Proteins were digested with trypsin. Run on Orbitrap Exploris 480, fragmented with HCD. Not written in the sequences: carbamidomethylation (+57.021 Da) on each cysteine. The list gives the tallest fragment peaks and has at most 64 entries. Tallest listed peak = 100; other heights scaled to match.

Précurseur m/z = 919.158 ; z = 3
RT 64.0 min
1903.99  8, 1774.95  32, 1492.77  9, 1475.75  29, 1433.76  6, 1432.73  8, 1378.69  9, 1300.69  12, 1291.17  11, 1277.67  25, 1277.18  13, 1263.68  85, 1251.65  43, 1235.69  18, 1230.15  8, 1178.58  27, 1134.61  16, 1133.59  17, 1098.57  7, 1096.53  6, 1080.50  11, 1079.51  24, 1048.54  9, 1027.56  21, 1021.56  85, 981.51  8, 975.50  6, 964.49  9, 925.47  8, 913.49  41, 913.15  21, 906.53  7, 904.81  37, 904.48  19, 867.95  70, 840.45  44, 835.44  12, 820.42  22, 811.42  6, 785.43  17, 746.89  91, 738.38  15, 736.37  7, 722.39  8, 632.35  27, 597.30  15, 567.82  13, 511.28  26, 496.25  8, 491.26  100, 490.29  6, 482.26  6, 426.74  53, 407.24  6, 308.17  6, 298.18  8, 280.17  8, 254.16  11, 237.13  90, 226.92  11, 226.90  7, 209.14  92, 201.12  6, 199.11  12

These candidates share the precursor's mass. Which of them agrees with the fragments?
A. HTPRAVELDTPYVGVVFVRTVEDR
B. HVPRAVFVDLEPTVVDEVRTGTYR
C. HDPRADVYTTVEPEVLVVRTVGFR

B = HVPRAVFVDLEPTVVDEVRTGTYR. Matched b and y fragment ions: 4 for A, 24 for B and 1 for C.

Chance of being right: 0.99
Annotation: 199.11 int(PT), 201.12 int(TV), 209.14 a2, 237.13 b2, 254.16 int(PR), 280.17 int(PTV-H2O), 298.18 int(PTV), 426.74 y7 2+, 482.26 y8-H2O 2+, 490.29 b4, 491.26 y8 2+, 496.25 y4, 511.28 b9 2+, 567.82 b10 2+, 597.30 y5, 632.35 b11 2+, 722.39 b13-H2O 2+, 736.37 y6-NH3, 738.38 y13-NH3 2+, 746.89 y13 2+, 811.42 y14 2+, 835.44 y7-NH3, 840.45 y22 3+, 867.95 y15 2+, 906.53 b8, 913.15 precursor-H2O 3+, 913.49 precursor-NH3 3+, 925.47 y16 2+, 964.49 y8-NH3, 981.51 y8, 1021.56 b9, 1048.54 y18 2+, 1079.51 y9-NH3, 1096.53 y9, 1133.59 y20 2+, 1178.58 y10-NH3, 1235.69 a11, 1251.65 y22-NH3 2+, 1263.68 b11, 1291.17 b23 2+, 1300.69 y23-H2O 2+, 1378.69 y12-NH3, 1475.75 y13-NH3, 1492.77 y13, 1774.95 b16, 1903.99 b17